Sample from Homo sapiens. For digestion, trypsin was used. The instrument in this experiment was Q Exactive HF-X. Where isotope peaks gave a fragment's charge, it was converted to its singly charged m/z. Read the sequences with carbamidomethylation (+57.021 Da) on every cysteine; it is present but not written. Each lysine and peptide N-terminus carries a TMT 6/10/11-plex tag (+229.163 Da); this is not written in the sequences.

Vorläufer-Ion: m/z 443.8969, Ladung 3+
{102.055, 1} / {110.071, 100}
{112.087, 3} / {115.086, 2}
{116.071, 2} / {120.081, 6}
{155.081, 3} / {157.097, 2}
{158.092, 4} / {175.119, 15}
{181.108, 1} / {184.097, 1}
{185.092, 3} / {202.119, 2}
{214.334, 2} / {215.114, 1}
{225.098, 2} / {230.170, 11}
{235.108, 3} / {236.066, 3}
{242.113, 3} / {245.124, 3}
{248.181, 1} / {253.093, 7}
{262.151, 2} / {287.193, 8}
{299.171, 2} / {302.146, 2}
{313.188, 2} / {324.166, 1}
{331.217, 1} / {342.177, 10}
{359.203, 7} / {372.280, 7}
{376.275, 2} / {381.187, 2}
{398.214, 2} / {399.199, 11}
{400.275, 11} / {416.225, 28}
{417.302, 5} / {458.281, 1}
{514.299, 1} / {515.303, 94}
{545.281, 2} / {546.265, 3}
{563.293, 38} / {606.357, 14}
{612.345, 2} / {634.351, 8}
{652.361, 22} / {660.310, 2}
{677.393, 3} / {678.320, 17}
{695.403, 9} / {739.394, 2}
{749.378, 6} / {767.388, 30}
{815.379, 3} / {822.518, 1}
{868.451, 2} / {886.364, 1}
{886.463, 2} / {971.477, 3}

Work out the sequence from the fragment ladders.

From precursor m/z 443.8969 and charge 3+, the neutral mass comes to 1328.669 Da.

y ladder (C-terminus first), start = water + proton (19.018):
y1 175.119: +156.101 = R
y2 262.151: +87.032 = S
y3 359.203: +97.052 = P
y4 416.225: +57.022 = G
y5 563.293: +147.068 = F
y6 678.320: +115.027 = D
y7 815.379: +137.059 = H
Gap between the last y ion and the whole peptide (MH+): 514.30 = a gap consistent with E + R, or V + W, after taking off the terminal +229.16

The b ladder begins at 1.007 (a proton) and is read from the N-terminus:
b1 287.193: +286.186 = G with the terminal +229.16
b2 400.275: +113.082 = L/I
b3 515.303: +115.028 = D
b4 652.361: +137.058 = H
b5 767.388: +115.027 = D
b7 971.477: +204.089 = a gap consistent with F + G
From the last b ion to the whole peptide (MH+ - H2O): 340.19 = residues left unassigned

Record: peptide GLDHDFGPSR, matched; mass 1328.668 Da, calculated. Telling L from I takes more than these masses.

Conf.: 99%
Annotated peaks:
175.119  y(1)
262.151  y(2)
359.203  y(3)
416.225  y(4)
563.293  y(5)
678.320  y(6)
815.379  y(7)
287.193  b(1)
400.275  b(2)
515.303  b(3)
652.361  b(4)
767.388  b(5)
971.477  b(7)
158.092  y(1)-NH3
245.124  y(2)-NH3
342.177  y(3)-NH3
398.214  y(4)-H2O
399.199  y(4)-NH3
545.281  y(5)-H2O
546.265  y(5)-NH3
660.310  y(6)-H2O
634.351  b(4)-H2O
749.378  b(5)-H2O
372.280  a(2)
739.394  a(5)
155.081  internal-GP
157.097  internal-PS-CO
185.092  internal-PS
225.098  internal-DH-CO
242.113  internal-GPS
253.093  internal-DH
110.071  immonium H
112.087  immonium R-NH3
120.081  immonium F
230.170  intact tag